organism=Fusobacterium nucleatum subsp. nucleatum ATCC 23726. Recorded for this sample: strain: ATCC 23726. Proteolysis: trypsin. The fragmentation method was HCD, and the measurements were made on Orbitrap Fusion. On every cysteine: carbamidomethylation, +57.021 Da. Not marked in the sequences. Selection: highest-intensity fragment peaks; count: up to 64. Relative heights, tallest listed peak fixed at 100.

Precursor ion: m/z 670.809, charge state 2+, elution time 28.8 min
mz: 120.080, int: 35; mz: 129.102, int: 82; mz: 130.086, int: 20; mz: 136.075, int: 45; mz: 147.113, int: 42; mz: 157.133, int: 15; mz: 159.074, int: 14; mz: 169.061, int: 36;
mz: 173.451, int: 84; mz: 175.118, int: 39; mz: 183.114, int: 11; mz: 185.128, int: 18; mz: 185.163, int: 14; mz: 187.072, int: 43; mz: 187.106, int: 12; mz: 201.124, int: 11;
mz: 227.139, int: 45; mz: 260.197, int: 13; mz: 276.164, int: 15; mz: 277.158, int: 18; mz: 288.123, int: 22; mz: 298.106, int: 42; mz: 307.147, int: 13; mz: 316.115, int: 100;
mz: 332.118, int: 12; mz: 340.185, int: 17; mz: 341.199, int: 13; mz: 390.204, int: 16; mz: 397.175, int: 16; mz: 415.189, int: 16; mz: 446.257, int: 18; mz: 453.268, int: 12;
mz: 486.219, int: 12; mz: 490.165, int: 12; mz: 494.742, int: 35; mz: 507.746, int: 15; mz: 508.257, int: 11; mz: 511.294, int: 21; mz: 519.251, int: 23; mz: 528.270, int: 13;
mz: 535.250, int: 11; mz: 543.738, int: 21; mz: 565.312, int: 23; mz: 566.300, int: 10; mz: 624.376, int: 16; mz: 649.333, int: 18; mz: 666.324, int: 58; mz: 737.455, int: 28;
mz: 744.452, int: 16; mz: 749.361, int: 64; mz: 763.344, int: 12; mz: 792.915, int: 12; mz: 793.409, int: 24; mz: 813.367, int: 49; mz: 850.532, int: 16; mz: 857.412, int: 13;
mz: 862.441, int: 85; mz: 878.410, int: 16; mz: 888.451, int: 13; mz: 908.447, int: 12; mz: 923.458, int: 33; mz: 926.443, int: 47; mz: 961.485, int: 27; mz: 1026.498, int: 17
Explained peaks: y1 (175.118) | y2 (276.164) | y3 (390.204) | y4 (519.251) | y5 (666.324) | y6 (813.367) | y7 (926.443) | b2 (187.072) | b3 (316.115) | b4 (415.189) | b5 (528.270) | y6-CH4SO (749.361) | y7-CH4SO (862.441) | y7-H2O (908.447) | b2-H2O (169.061) | b3-H2O (298.106) | b4-H2O (397.175) | a2 (159.074) | a3 (288.123) | imm F (120.080)
Proposed peptide: [Acetyl]-SGEVLM[Oxidation]FENTR
Confidence: good
Next best: none
PTMs: acetylation on the N-terminus and oxidation on M6 | Monoisotopic mass: 1339.6078 Da | Matched intensity: 44% | Bond coverage: 9 of 10 | Source protein: Phosphoglycerate kinase (pgk, Q8RFN7) | Protein's organism: Fusobacterium nucleatum | Precursor neutral mass: 1339.603 Da